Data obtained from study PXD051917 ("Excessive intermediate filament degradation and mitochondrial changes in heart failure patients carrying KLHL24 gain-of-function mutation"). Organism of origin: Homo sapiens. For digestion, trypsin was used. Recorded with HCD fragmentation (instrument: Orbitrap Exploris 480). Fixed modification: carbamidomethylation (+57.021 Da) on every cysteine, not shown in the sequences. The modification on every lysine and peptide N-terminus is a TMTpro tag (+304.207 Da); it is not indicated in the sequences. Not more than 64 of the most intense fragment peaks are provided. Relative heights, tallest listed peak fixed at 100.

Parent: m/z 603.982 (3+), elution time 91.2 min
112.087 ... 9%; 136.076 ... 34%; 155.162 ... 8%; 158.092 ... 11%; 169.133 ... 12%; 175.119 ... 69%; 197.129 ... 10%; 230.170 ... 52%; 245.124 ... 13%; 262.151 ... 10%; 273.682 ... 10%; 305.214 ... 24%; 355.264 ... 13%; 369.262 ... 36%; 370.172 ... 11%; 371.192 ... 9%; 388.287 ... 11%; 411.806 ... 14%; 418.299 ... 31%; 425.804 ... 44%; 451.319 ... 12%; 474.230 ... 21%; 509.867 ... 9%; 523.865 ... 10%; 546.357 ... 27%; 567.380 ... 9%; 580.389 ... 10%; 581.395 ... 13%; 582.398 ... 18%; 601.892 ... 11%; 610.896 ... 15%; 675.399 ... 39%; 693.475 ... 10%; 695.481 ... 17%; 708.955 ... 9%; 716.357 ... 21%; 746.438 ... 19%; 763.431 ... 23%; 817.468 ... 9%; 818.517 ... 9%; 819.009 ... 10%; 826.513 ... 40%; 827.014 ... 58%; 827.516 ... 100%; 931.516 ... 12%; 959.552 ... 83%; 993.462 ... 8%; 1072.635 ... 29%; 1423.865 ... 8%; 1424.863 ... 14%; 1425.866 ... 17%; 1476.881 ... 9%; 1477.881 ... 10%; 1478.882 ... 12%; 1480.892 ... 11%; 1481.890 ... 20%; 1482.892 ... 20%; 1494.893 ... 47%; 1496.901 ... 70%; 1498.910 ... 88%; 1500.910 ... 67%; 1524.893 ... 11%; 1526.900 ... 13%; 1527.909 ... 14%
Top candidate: LQEAANYIESPDR (99%)
Mods: only the fixed ones
Explained intensity: 23%
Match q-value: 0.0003
From protein: Neuron navigator 1 (NAV1, Q8NEY1)
Taxon: Homo sapiens
Neutral mass: 1808.924 Da
Residues whose order the peaks leave open: I8-E9, S10-D12
Explained peaks:
| m/z | ion |
|---|---|
| 112.09 | imm(R-NH3) |
| 136.08 | imm(Y) |
| 158.09 | y1-NH3 |
| 175.12 | y1 |
| 305.21 | whole tag |
| 370.17 | y3-NH3 |
| 418.30 | b1 |
| 474.23 | y4 |
| 546.36 | b2 |
| 675.40 | b3 |
| 716.36 | y6 |
| 746.44 | b4 |
| 817.47 | b5 |
| 931.52 | b6 |
| 993.46 | y8 |